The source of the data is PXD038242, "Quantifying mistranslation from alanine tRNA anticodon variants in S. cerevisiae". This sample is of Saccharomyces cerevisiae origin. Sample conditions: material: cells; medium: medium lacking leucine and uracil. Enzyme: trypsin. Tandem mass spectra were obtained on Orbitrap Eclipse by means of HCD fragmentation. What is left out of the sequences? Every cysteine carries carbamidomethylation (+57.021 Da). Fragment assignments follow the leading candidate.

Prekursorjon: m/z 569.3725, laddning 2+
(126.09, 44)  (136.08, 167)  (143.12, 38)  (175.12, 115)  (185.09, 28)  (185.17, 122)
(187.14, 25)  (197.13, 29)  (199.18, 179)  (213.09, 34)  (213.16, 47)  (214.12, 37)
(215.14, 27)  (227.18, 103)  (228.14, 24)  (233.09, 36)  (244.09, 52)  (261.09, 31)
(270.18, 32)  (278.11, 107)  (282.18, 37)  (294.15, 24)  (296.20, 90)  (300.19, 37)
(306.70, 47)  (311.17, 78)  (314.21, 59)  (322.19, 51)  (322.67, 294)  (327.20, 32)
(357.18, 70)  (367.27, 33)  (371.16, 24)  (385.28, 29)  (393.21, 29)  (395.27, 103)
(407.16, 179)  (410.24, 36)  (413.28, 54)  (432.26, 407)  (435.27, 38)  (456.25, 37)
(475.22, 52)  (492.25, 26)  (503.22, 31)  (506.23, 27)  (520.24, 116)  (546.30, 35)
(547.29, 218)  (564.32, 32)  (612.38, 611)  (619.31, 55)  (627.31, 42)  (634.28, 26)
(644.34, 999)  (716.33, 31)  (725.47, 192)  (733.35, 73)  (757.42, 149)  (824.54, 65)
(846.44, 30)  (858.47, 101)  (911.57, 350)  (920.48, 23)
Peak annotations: 175.12 -> y(1) +R; 612.38 -> y(5); 306.70 -> y(5)^2; 725.47 -> y(6) +I; 824.54 -> y(7) +V; 911.57 -> y(8) +S; 227.18 -> b(2) +LL; 314.21 -> b(3) +S; 413.28 -> b(4) +V; 296.20 -> b(3)-H2O; 395.27 -> b(4)-H2O; 199.18 -> a(2); 385.28 -> a(4); 282.18 -> LSV-H2O internal; 300.19 -> LSV internal; 126.09 -> K(ac)-NH3 immonium; 143.12 -> K(ac) immonium
Candidate sequences:
- LLSVIPLK(ac)GR (0.99)
Modified residues: acetylation on K8 | Theoretical neutral mass: 1136.7281 Da | Cleavages seen: 5 of 9 | Organism: Saccharomyces cerevisiae